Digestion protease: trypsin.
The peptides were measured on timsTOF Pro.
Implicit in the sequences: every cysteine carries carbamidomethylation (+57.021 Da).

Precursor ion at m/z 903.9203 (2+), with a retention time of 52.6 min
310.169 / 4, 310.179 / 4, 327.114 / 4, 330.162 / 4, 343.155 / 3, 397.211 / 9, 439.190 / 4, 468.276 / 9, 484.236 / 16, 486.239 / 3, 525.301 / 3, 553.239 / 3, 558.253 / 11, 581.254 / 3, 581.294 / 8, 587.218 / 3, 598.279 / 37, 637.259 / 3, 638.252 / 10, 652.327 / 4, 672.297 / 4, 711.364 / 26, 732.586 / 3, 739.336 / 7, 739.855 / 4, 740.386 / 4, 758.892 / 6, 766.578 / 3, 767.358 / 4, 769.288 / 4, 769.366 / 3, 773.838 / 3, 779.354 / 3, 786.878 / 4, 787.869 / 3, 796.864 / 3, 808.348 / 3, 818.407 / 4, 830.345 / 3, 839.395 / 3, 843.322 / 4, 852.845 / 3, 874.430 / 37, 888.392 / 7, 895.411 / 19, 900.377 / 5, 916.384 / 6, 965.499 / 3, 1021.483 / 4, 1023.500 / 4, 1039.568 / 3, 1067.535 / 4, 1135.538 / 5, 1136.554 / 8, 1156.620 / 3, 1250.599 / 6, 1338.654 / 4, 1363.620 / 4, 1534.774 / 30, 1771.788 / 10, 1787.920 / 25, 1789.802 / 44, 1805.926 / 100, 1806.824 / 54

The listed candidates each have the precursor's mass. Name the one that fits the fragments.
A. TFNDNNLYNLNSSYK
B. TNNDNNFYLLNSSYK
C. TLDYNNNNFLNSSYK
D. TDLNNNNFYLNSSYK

TDLNNNNFYLNSSYK, choice D. Matched fragment ions of the b and y series: 5 for A, 5 for B, 8 for C and 13 for D.

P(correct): 0.99
Identified fragments: y(2) at 310.179, b(3) at 330.162, y(3) at 397.211, y(4) at 484.236, b(5) at 558.253, y(5)-NH3 at 581.254, y(5) at 598.279, b(6) at 672.297, y(6) at 711.364, y(12)++ at 739.336, y(13)-H2O++ at 786.878, y(7) at 874.430, parent-NH3++ at 895.411, b(8)-NH3 at 916.384, y(8) at 1021.483, y(9) at 1135.538, y(11) at 1363.620, parent at 1806.824